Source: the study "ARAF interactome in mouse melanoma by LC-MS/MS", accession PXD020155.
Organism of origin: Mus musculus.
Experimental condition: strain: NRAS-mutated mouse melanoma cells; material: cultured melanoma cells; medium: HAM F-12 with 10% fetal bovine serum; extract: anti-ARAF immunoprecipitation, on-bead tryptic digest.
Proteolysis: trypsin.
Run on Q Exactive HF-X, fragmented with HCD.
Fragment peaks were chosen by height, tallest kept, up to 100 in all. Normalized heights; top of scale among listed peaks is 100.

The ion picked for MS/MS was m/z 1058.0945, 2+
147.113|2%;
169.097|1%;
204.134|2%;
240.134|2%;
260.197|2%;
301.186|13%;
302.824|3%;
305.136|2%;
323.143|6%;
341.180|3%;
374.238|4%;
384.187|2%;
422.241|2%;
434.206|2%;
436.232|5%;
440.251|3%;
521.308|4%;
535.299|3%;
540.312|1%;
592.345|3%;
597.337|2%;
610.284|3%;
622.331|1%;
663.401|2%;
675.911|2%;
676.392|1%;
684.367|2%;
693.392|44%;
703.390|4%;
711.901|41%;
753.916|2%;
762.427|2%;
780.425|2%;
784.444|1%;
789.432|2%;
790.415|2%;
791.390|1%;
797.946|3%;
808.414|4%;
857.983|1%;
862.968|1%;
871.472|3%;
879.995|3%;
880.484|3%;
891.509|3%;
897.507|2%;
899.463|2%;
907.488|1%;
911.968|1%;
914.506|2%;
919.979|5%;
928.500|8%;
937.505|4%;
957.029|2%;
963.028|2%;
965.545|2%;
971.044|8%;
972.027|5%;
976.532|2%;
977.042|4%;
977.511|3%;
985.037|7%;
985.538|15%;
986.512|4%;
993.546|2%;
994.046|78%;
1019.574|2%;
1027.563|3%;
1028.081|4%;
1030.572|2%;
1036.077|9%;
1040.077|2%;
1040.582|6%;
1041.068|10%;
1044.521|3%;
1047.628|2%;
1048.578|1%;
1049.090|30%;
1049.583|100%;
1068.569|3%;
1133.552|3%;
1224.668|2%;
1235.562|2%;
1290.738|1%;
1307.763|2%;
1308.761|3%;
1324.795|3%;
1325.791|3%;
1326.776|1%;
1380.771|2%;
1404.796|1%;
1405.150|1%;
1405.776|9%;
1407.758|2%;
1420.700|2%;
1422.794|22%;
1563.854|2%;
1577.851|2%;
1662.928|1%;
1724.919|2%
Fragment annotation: 147.113 [y1] | 260.197 [y2] | 374.238 [y3] | 521.308 [y4] | 592.345 [y5] | 693.392 [y6] | 808.414 [y7] | 1068.569 [y9] | 1224.668 [y10] | 1380.771 [y11] | 965.545 [y16^2+] | 323.143 [b3] | 436.232 [b4] | 535.299 [b5] | 622.331 [b6] | 891.509 [b8] | 1047.628 [b9] | 1307.763 [b11] | 1422.794 [b12] | 711.901 [b12^2+] | 762.427 [b13^2+] | 797.946 [b14^2+] | 871.472 [b15^2+] | 928.500 [b16^2+] | 985.037 [b17^2+] | 790.415 [y7-H2O] | 791.390 [y7-NH3] | 1563.854 [y13-NH3] | 1662.928 [y14-NH3] | 957.029 [y16-NH3^2+] | 305.136 [b3-H2O] | 1030.572 [b9-NH3] | 1290.738 [b11-NH3] | 1404.796 [b12-H2O] | 1405.776 [b12-NH3] | 703.390 [b12-NH3^2+] | 753.916 [b13-NH3^2+] | 1577.851 [b14-NH3] | 789.432 [b14-NH3^2+] | 1724.919 [b15-NH3] | 862.968 [b15-NH3^2+] | 919.979 [b16-NH3^2+] | 976.532 [b17-NH3^2+] | 1049.090 [precursor-H2O^2+] | 1049.583 [precursor-NH3^2+] | 434.206 [TAFN internal] | 977.042 [b17-NH3^2+ isotope] | 985.538 [b17^2+ isotope] | 1308.761 [b11 isotope]
Candidates, best first:
1. NAHLVSLRRFLDTAFNLK: 0.99
Modified residues: none | Elemental formula: C96H155N29O25 | Monoisotopic mass: 2114.1749 Da | Explained intensity: 63% | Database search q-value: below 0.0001 | Species: Mus musculus | Neutral mass: 2114.174 Da | Order taken from the database: N1-A2, F10-L11